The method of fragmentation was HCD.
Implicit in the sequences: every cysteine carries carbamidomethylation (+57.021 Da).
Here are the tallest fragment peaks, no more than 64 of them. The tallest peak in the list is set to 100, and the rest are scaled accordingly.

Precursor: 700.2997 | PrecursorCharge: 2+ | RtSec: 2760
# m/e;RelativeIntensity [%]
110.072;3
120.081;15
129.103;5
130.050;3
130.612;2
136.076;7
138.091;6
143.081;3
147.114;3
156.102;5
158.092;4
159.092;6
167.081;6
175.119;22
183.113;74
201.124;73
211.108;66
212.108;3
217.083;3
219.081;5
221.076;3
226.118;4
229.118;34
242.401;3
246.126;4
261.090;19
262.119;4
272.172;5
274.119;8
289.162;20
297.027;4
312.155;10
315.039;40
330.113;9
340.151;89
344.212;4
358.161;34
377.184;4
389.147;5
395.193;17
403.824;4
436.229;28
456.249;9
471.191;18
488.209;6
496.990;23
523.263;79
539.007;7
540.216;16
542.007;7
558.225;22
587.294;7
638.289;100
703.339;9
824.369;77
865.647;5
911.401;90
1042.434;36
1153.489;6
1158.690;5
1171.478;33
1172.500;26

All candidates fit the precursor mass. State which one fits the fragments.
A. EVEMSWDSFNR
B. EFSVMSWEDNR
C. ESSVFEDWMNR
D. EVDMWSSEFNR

A - EVEMSWDSFNR.

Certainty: almost certain
Fragment ions: 120.081 is F immonium | 158.092 is y1-NH3 | 159.092 is W immonium | 175.119 is y1 | 201.124 is a2 | 211.108 is b2-H2O | 219.081 is internal-MS | 229.118 is b2 | 261.090 is internal-EM | 262.119 is internal-FN | 274.119 is internal-SW | 289.162 is y2 | 340.151 is b3-H2O | 358.161 is b3 | 389.147 is internal-SWD | 436.229 is y3 | 471.191 is b4-H2O | 523.263 is y4 | 558.225 is b5-H2O | 638.289 is y5 | 824.369 is y6 | 911.401 is y7 | 1042.434 is y8 | 1171.478 is y9